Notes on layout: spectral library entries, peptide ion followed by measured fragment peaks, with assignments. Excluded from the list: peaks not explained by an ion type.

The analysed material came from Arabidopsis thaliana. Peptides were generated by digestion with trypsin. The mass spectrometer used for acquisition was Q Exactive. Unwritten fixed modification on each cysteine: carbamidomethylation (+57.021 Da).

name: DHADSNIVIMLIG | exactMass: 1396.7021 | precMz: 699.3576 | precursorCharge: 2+
#M/Z Int. Annotation
104.053 0.37 imm M
110.072 0.07 imm H
189.124 0.14 y(2)
199.181 0.18 internal LI-28
217.137 0.13 internal IM-28
227.175 0.06 internal LI
245.131 0.17 internal IM
253.093 0.20 b(2)
324.129 0.05 b(3)
377.160 0.01 b(7)^2
426.697 0.26 b(8)^2
439.154 0.09 b(4)
526.191 0.03 b(5)
622.220 0.03 b(6)-18
640.230 0.42 b(6)
753.316 0.97 b(7)
852.384 1.00 b(8)
937.472 0.01 a(9)
965.466 0.70 b(9)
1096.497 0.21 b(10)
Reliability: very high, 99%